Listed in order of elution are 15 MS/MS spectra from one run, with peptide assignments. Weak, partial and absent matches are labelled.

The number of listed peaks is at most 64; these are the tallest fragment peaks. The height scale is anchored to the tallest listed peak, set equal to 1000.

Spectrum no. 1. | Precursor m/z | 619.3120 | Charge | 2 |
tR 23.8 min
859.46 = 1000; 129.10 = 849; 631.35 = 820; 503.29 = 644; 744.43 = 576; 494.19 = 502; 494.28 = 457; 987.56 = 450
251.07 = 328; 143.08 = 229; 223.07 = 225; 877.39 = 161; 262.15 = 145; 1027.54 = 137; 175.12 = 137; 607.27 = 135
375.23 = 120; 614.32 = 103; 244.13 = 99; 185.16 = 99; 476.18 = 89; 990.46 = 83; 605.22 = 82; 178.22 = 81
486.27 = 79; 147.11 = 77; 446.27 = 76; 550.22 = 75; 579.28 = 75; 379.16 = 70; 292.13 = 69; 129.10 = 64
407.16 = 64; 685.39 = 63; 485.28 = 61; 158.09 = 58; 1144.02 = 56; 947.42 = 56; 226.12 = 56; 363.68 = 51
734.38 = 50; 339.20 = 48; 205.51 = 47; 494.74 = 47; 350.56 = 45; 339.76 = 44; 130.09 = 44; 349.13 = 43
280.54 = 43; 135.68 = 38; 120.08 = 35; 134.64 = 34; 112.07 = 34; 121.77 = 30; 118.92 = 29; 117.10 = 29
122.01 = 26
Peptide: SM[Dioxidation]KDIQGALSR (prob. 85%); else anything else (prob. 15%)
Precursor error: -3.1 ppm
Peak annotations: [(158.09, "y1-NH3"), (175.12, "y1"), (223.07, "a2"), (244.13, "internal-KD"), (251.07, "b2"), (262.15, "y2"), (292.13, "internal-M[Dioxidation]K"), (375.23, "y3"), (379.16, "b3"), (407.16, "internal-M[Dioxidation]KD"), (446.27, "y4"), (476.18, "b4-H2O"), (485.28, "y5-H2O"), (486.27, "y5-NH3"), (494.19, "b4"), (494.28, "y9++"), (503.29, "y5"), (579.28, "a5"), (607.27, "b5"), (614.32, "y6-NH3"), (631.35, "y6"), (744.43, "y7"), (859.46, "y8"), (987.56, "y9")]

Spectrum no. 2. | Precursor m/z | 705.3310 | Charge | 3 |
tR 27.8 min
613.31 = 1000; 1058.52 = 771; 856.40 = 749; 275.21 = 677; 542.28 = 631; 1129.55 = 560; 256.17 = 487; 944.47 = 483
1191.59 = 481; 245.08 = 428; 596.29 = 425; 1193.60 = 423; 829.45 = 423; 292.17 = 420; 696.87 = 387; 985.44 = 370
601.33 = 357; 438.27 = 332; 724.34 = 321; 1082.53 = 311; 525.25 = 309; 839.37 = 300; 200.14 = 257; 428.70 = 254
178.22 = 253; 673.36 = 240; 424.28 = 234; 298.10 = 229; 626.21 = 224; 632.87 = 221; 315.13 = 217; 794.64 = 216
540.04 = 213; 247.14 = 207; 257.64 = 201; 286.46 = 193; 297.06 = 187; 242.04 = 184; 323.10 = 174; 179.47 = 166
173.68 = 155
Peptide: [Delta:H(2)C(2)]-KNC[Carbamidomethyl]LAQDEANDDLYYKK (prob. 90%)
Precursor error: -3.5 ppm
Peak annotations: [(245.08, "internal-DE"), (275.21, "y2"), (292.17, "internal-YK"), (315.13, "internal-AQD"), (428.70, "b7++"), (438.27, "y3"), (525.25, "b4-NH3"), (542.28, "b4"), (596.29, "b5-NH3"), (601.33, "y4"), (613.31, "b5"), (724.34, "b6-NH3"), (829.45, "y6"), (839.37, "b7-NH3"), (856.40, "b7"), (944.47, "y7"), (985.44, "b8"), (1058.52, "y8"), (1129.55, "y9")]

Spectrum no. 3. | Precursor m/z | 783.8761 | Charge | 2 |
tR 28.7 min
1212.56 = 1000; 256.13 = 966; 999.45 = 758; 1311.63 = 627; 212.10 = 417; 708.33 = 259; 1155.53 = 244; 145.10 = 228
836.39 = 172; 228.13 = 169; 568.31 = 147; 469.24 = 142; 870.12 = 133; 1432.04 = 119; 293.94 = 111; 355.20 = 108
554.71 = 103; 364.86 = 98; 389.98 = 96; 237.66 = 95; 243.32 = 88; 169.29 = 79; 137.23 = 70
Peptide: [Delta:H(2)C(2)]-TQVGGVYQNSSSTGR (prob. 75%); else anything else (prob. 25%)
Peak annotations: [(228.13, "a2"), (256.13, "b2"), (355.20, "b3"), (469.24, "b5"), (568.31, "b6"), (708.33, "y7"), (836.39, "y8"), (999.45, "y9"), (1155.53, "y11"), (1212.56, "y12"), (1311.63, "y13")]

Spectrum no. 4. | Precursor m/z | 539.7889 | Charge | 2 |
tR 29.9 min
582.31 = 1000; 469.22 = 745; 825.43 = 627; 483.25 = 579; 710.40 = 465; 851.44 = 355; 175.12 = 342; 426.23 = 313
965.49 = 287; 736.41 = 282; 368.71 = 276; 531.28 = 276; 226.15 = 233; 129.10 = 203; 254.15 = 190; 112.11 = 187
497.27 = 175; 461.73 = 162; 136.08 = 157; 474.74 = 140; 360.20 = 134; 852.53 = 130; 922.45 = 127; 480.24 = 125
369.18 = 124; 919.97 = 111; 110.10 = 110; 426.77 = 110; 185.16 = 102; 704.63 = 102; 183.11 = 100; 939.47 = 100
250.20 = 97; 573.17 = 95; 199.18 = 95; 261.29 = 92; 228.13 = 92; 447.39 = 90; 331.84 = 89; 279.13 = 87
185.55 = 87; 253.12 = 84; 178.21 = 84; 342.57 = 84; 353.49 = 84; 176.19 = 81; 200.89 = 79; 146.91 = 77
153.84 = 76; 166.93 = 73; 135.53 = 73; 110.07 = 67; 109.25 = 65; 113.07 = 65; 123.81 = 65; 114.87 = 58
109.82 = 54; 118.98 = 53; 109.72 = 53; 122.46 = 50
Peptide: no confident match

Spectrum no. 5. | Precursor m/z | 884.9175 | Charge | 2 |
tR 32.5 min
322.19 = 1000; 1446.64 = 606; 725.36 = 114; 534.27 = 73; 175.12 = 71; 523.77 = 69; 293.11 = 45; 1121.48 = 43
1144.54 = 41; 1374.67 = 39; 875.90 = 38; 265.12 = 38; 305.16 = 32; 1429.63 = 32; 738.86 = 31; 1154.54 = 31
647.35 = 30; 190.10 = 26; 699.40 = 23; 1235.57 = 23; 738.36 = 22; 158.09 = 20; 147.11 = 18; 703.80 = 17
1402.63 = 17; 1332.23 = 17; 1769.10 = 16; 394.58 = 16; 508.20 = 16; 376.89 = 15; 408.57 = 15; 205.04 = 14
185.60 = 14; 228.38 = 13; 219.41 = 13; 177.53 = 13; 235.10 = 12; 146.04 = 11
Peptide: YENTVDNERIPDFR with an M+1 precursor (prob. 99%)
Peak annotations: [(158.09, "y1-NH3"), (175.12, "y1"), (265.12, "a2"), (293.11, "b2"), (305.16, "y2-NH3"), (322.19, "y2"), (508.20, "b4"), (523.77, "y8++"), (534.27, "y4"), (647.35, "y5"), (738.36, "y12++"), (738.86, "y12++ isotope"), (875.90, "parent-NH3++"), (1121.48, "b9"), (1144.54, "y9-NH3"), (1446.64, "b12")]

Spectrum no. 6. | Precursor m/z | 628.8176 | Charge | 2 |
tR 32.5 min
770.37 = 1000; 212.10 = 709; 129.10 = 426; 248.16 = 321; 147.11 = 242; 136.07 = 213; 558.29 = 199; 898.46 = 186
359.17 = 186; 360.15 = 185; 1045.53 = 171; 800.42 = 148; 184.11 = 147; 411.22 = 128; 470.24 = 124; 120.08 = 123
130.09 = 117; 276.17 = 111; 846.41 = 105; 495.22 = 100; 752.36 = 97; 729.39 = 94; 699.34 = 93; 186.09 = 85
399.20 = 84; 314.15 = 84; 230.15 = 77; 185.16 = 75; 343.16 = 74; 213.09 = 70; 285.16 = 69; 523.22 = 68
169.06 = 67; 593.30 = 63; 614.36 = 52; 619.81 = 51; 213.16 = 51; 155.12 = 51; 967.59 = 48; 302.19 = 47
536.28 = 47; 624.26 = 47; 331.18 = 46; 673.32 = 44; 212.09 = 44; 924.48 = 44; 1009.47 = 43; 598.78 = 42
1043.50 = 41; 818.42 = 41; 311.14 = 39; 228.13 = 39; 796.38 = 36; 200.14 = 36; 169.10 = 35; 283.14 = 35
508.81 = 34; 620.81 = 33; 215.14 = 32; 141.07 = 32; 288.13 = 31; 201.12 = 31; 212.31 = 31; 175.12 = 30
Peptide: [Delta:H(2)C(2)]-ANFKPDFYTK (prob. 80%); else anything else (prob. 20%)
Peak annotations: [(120.08, "F immonium"), (129.10, "y1-H2O"), (130.09, "y1-NH3"), (136.07, "Y immonium"), (147.11, "y1"), (184.11, "a2"), (212.10, "b2"), (213.09, "internal-PD"), (230.15, "y2-H2O"), (248.16, "y2"), (276.17, "internal-FK"), (283.14, "internal-FY-CO"), (311.14, "internal-FY"), (331.18, "a3"), (359.17, "b3"), (360.15, "internal-PDF"), (411.22, "y3"), (470.24, "b4-NH3"), (523.22, "internal-PDFY"), (558.29, "y4"), (619.81, "parent-H2O++"), (624.26, "internal-PDFYT"), (673.32, "y5"), (699.34, "b6"), (752.36, "y6-H2O"), (770.37, "y6"), (818.42, "a7"), (846.41, "b7"), (898.46, "y7"), (1009.47, "b8"), (1045.53, "y8")]

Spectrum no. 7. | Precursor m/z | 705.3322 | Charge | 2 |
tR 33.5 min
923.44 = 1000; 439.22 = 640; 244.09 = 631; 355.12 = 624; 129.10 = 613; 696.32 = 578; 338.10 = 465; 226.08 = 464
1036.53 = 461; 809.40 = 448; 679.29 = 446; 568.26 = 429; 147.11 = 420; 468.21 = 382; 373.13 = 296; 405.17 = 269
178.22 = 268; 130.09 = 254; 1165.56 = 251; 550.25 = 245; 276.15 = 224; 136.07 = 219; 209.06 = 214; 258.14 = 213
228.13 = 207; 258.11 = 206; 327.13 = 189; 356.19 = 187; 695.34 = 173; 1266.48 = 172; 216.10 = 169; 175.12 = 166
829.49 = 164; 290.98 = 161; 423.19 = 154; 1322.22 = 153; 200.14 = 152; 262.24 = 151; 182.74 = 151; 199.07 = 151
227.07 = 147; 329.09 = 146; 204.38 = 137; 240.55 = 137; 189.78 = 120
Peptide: ENELNIQEYEK with an M+1 precursor (prob. 99%)
Peak annotations: [(129.10, "y1-H2O"), (130.09, "y1-NH3"), (136.07, "Y immonium"), (147.11, "y1"), (200.14, "internal-LN-CO"), (216.10, "a2"), (226.08, "b2-H2O"), (227.07, "b2-NH3"), (228.13, "internal-LN"), (244.09, "b2"), (258.11, "internal-QE"), (258.14, "y2-H2O"), (276.15, "y2"), (355.12, "b3-H2O"), (356.19, "internal-NIQ"), (373.13, "b3"), (439.22, "y3"), (468.21, "b4-H2O"), (550.25, "y4-H2O"), (568.26, "y4"), (679.29, "y5-NH3"), (695.34, "b6-H2O"), (696.32, "y5"), (809.40, "y6"), (923.44, "y7"), (1036.53, "y8"), (1165.56, "y9")]

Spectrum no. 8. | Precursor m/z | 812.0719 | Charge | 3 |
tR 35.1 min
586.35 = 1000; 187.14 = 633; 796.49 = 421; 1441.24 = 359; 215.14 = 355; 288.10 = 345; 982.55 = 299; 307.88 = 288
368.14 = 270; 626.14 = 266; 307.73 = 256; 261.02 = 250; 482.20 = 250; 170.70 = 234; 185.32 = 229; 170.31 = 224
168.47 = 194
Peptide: ITSGESSIDEAM[Oxidation]ITGEPIPVDKK with an M+1 precursor (prob. 60%); else anything else (prob. 40%)
Peak annotations: [(187.14, "a2"), (215.14, "b2"), (586.35, "y5"), (796.49, "y7"), (982.55, "y9")]

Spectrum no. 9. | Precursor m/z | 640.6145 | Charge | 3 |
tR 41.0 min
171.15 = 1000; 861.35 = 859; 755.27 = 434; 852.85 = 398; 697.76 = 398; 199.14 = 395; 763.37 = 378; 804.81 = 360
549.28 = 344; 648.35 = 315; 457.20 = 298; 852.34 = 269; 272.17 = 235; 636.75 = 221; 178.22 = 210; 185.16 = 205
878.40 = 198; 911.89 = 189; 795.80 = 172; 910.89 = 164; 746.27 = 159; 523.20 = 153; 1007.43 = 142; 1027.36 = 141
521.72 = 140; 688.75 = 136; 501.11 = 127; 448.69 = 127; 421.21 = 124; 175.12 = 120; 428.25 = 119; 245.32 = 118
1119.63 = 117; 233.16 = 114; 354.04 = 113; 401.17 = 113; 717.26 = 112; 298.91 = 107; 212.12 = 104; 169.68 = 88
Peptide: VVLVDYADEDDVYNPR with a calcium ion in place of two protons (+37.947 Da); the site is not settled (prob. 90%)
Peak annotations: [(171.15, "a2"), (175.12, "y1"), (199.14, "b2"), (272.17, "y2"), (549.28, "y4"), (648.35, "y5"), (688.75, "y11-H2O++"), (697.76, "y11++"), (746.27, "y12-H2O++"), (755.27, "y12++"), (763.37, "y6"), (795.80, "y13-H2O++"), (804.81, "y13++"), (852.34, "y14-H2O++"), (852.85, "y14-H2O++ isotope"), (861.35, "y14++"), (878.40, "y7"), (910.89, "y15++"), (1007.43, "y8")]

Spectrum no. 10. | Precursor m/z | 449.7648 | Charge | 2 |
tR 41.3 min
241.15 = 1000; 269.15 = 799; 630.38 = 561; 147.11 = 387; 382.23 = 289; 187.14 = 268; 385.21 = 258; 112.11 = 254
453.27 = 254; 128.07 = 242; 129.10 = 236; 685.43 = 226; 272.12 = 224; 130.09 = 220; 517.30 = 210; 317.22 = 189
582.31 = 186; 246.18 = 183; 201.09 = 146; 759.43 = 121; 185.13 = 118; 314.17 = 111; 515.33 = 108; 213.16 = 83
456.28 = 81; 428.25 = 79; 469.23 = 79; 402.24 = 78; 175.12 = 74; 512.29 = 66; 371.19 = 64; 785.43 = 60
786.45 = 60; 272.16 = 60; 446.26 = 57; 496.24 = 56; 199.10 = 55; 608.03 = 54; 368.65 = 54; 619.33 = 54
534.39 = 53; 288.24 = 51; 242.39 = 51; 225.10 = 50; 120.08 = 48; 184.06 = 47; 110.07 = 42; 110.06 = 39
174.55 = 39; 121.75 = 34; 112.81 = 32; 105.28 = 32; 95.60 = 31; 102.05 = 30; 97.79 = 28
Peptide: [Delta:H(2)C(2)]-IELAEAVK (prob. 90%)
Precursor error: -2.3 ppm
Peak annotations: [(102.05, "E immonium"), (112.11, "a1"), (129.10, "y1-H2O"), (130.09, "y1-NH3"), (147.11, "y1"), (185.13, "internal-LA"), (201.09, "internal-AE"), (241.15, "a2"), (246.18, "y2"), (269.15, "b2"), (272.12, "internal-AEA"), (314.17, "internal-ELA"), (317.22, "y3"), (371.19, "internal-AEAV"), (382.23, "b3"), (385.21, "internal-LAEA"), (428.25, "y4-H2O"), (446.26, "y4"), (453.27, "b4"), (517.30, "y5"), (582.31, "b5"), (630.38, "y6"), (759.43, "y7")]

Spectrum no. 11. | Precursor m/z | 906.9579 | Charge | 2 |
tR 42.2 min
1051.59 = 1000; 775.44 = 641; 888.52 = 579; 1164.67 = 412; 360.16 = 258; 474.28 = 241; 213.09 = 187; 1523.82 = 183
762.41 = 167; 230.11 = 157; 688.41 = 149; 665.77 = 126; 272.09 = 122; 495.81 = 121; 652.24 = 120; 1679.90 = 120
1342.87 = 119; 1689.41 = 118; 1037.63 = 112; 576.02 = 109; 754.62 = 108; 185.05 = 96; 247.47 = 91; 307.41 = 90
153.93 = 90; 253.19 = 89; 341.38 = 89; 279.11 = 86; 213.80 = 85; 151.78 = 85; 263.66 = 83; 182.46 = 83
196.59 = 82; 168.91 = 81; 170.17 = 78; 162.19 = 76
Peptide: DSSPDFLYLSTIGNKR (prob. 90%)
Precursor error: -2.3 ppm
Peak annotations: [(185.05, "b2-H2O"), (213.09, "internal-PD"), (272.09, "b3-H2O"), (360.16, "internal-PDF"), (474.28, "y4"), (688.41, "y6"), (762.41, "y13++"), (775.44, "y7"), (888.52, "y8"), (1051.59, "y9"), (1164.67, "y10"), (1523.82, "y13")]

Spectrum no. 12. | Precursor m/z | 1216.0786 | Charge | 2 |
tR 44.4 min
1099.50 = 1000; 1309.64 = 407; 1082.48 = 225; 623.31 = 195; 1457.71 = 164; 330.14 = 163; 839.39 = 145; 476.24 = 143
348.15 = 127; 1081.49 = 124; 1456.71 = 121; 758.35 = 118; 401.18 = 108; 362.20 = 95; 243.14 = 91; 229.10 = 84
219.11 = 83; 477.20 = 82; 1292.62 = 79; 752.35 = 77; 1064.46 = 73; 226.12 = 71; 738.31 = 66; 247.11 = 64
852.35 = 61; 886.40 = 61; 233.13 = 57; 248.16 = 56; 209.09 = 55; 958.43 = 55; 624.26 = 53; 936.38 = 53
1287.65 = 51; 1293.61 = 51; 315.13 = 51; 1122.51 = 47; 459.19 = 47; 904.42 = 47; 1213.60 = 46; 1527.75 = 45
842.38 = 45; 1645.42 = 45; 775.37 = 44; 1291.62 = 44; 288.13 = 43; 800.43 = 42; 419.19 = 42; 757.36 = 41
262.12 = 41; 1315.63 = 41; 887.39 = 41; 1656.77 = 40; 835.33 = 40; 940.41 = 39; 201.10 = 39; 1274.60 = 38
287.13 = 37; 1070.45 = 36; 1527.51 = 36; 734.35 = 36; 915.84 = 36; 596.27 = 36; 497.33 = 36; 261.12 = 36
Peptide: [Acetyl]-GFTANKNEAFPIPYSEFNNTK (prob. 90%)
Precursor error: -2.7 ppm
Peak annotations: [(219.11, "a2"), (229.10, "b2-H2O"), (233.13, "internal-PY-CO"), (243.14, "internal-NK"), (247.11, "b2"), (248.16, "y2"), (261.12, "internal-PY"), (262.12, "internal-FN"), (287.13, "internal-TAN"), (315.13, "internal-NEA"), (330.14, "b3-H2O"), (348.15, "b3"), (362.20, "y3"), (401.18, "b4-H2O"), (419.19, "b4"), (476.24, "y4"), (477.20, "internal-PYSE"), (623.31, "y5"), (624.26, "internal-PYSEF"), (734.35, "y6-H2O"), (738.31, "internal-PYSEFN"), (752.35, "y6"), (757.36, "b7-H2O"), (758.35, "b7-NH3"), (775.37, "b7"), (839.39, "y7"), (886.40, "b8-H2O"), (887.39, "b8-NH3"), (904.42, "b8"), (1081.49, "y9-H2O"), (1082.48, "y9-NH3"), (1099.50, "y9"), (1122.51, "b10"), (1291.62, "y11-H2O"), (1309.64, "y11"), (1315.63, "b12-NH3"), (1456.71, "y12"), (1457.71, "y12 isotope"), (1527.75, "y13"), (1656.77, "y14")]

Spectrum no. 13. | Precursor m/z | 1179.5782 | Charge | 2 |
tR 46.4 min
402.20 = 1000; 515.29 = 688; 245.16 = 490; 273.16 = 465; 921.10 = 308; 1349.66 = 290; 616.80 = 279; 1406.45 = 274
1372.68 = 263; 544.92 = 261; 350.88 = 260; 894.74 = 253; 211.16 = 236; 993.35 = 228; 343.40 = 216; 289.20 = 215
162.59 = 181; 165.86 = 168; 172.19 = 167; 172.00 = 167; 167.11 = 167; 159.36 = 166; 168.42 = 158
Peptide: [Delta:H(2)C(2)]-VFELLDENPEKINSNSNQNK (prob. 40%); else anything else (prob. 60%)
Peak annotations: [(245.16, "a2"), (273.16, "b2"), (402.20, "b3"), (515.29, "b4"), (1372.68, "y12")]

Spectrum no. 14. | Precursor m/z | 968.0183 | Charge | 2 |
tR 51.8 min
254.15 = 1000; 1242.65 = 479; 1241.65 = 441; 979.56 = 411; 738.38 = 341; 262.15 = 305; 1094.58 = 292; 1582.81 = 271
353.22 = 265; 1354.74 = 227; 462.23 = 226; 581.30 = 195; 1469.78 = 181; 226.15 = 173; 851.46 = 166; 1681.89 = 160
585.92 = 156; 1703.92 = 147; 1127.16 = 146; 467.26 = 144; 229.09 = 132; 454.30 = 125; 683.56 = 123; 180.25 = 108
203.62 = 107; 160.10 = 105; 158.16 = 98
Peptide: [Delta:H(2)C(2)]-LNVNNLFDKIYIAESR (prob. 85%); else anything else (prob. 15%)
Precursor error: -2.1 ppm
Peak annotations: [(226.15, "a2"), (229.09, "internal-NN"), (254.15, "b2"), (262.15, "y2"), (353.22, "b3"), (462.23, "y4"), (467.26, "b4"), (581.30, "b5"), (738.38, "y6"), (851.46, "y7"), (979.56, "y8"), (1094.58, "y9"), (1241.65, "y10"), (1242.65, "y10 isotope"), (1354.74, "y11"), (1582.81, "y13"), (1681.89, "y14")]

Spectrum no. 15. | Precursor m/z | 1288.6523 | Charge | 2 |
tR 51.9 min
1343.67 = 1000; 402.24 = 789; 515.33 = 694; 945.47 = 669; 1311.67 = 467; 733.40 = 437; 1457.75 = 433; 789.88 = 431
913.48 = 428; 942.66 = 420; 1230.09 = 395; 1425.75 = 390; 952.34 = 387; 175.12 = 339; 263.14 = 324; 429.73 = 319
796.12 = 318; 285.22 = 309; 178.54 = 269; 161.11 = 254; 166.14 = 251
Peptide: YVINTSTNNIIGNINPDW[Dioxidation]IGGIR (prob. 40%); else anything else (prob. 60%)
Peak annotations: [(175.12, "y1"), (263.14, "b2"), (402.24, "y4"), (515.33, "y5"), (733.40, "y6"), (945.47, "y8"), (1343.67, "y12")]

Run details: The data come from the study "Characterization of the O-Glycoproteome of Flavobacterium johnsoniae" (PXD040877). The sample was taken from Flavobacterium johnsoniae UW101. Recorded for this sample: strain: UW101; extract: SDS-PAGE gel bands, trypsin digest. The protein sample was treated with trypsin for digestion. Which instrument? Orbitrap Fusion Lumos.